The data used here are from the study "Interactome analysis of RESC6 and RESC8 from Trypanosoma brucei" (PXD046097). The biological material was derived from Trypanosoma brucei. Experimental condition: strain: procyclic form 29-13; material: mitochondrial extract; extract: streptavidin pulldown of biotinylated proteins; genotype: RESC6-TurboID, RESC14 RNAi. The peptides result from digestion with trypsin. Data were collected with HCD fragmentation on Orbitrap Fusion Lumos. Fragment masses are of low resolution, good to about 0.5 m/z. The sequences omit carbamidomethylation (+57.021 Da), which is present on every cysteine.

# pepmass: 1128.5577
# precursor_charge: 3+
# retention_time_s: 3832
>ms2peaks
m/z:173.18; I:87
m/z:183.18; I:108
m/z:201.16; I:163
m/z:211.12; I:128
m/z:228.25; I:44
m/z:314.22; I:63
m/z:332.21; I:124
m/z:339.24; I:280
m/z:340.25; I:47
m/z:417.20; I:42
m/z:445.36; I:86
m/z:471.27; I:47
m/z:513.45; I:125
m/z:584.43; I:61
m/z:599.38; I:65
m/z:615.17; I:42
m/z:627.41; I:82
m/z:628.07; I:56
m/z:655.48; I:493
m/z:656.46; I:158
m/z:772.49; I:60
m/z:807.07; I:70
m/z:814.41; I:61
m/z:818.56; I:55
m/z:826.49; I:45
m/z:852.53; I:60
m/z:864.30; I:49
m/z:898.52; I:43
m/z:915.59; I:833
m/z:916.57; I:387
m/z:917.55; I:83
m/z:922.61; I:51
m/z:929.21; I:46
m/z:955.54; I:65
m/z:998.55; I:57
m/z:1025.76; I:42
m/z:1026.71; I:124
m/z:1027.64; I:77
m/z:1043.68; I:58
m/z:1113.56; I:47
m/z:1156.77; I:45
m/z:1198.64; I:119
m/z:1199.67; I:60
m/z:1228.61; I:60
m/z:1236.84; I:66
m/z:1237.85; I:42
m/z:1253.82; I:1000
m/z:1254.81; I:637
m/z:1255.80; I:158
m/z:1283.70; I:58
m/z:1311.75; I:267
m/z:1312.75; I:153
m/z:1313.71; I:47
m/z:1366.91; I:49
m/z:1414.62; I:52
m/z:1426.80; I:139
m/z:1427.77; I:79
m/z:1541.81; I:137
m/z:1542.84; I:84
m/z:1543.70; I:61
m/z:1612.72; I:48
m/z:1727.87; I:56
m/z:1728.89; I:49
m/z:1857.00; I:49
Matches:
1. SLLPSRGDEGDAIDDGEECIPLQPYPLLNAK selected as M+1: 90%
Calculated monoisotopic mass: 3381.6399 Da; Intensity explained: 72%; Backbone bonds with an ion: 18 of 30; Organism: Trypanosoma brucei; Residues whose order the peaks leave open: S1-L2, L3-D8, G10-A12, G16-E17, P26-L27, N29-K31
Peak assignments: 173.18 (a2); 183.18 (b2-H2O); 201.16 (b2); 332.21 (y3); 445.36 (y4); 627.41 (y11^2); 655.48 (y6); 818.56 (y7); 826.49 (b8); 898.52 (y8-NH3); 915.59 (y8); 916.57 (y8 13C); 929.21 (b18^2); 955.54 (b9); 1026.71 (y9-NH3); 1043.68 (y9); 1156.77 (y10); 1198.64 (b12); 1199.67 (b12 13C); 1236.84 (y11-NH3); 1237.85 (y11-NH3 13C); 1253.82 (y11); 1254.81 (y11 13C); 1311.75 (b13); 1312.75 (b13 13C); 1366.91 (y12); 1426.80 (b14); 1427.77 (b14 13C); 1541.81 (b15); 1542.84 (b15 13C); 1727.87 (b17); 1728.89 (b17 13C); 1857.00 (b18)